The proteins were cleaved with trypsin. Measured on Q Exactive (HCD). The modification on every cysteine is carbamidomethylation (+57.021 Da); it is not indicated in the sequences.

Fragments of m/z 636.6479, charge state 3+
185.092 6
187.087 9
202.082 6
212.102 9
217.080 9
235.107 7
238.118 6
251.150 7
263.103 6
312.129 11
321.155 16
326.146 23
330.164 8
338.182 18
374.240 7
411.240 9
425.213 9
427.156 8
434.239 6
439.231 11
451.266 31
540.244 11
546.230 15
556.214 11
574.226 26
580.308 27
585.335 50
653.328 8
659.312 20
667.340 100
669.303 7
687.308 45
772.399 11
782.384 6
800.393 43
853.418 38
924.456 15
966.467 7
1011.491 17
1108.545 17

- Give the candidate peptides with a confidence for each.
  FDSSHLLPSAWSELYR [0.99]

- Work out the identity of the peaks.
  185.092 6 PS internal
187.087 9 ?
202.082 6 ?
212.102 9 ?
217.080 9 SE internal
235.107 7 a2
238.118 6 ?
251.150 7 HL internal
263.103 6 b2
312.129 11 SSH internal
321.155 16 y2-NH3
326.146 23 ?
330.164 8 SEL internal
338.182 18 y2
374.240 7 ?
411.240 9 ?
425.213 9 SSHL internal
427.156 8 DSSH internal
434.239 6 y3-NH3
439.231 11 ?
451.266 31 y3
540.244 11 ?
546.230 15 a5
556.214 11 b5-H2O
574.226 26 b5
580.308 27 y4
585.335 50 ?
653.328 8 ?
659.312 20 a6
667.340 100 y5
669.303 7 b6-H2O
687.308 45 b6
772.399 11 a7
782.384 6 b7-H2O
800.393 43 b7
853.418 38 y6
924.456 15 y7
966.467 7 b9-H2O
1011.491 17 y8
1108.545 17 y9

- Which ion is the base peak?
  m/z 667.340 represents y5, namely the last 5 residues (SELYR), charge 1+.

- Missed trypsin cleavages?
  None present.

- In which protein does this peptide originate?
  Nuclear pore complex protein Nup85 (LMXM_34_1600, E9B638), residues 61 to 76.